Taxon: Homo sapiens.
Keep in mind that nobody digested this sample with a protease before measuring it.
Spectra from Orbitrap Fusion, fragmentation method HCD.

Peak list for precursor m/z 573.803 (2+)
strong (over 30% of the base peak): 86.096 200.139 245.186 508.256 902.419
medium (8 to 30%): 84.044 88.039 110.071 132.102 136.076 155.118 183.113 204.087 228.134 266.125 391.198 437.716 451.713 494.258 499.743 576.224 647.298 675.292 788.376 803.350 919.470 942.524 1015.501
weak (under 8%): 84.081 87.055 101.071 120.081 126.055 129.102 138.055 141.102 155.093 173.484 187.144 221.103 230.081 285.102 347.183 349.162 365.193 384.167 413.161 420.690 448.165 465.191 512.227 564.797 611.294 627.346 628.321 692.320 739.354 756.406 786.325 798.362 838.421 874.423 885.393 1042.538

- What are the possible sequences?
  NLYM(ox)HQVLI, 0.99

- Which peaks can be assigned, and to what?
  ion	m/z
Q-NH3 immonium	84.04
L/I immonium	86.10
a(1)	87.06
Q immonium	101.07
H immonium	110.07
y(1)	132.10
Y immonium	136.08
a(2)	200.14
b(2)	228.13
y(2)	245.19
int HQ	266.13
int M(ox)H	285.10
int HQV	365.19
b(3)	391.20
int M(ox)HQ	413.16
int YM(ox)H	448.17
b(7) 2+	451.71
b(8)-NH3 2+	499.74
b(8) 2+	508.26
int M(ox)HQV	512.23
p-H2O 2+	564.80
int YM(ox)HQ	576.22
b(5)-CH4SO	611.29
a(5)	647.30
b(5)	675.29
b(6)-CH4SO	739.35
y(6)	756.41
b(6)-NH3	786.33
b(6)	803.35
b(7)-CH4SO	838.42
a(7)	874.42
b(7)-NH3	885.39
b(7)	902.42
y(7)	919.47
b(8)	1015.50

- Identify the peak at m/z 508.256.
  m/z 508.256: b(8) 2+, the first 8 residues (NLYMHQVL), charge 2+.

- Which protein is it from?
  F-box only protein 21 (FBXO21, O94952), residues 287 to 295.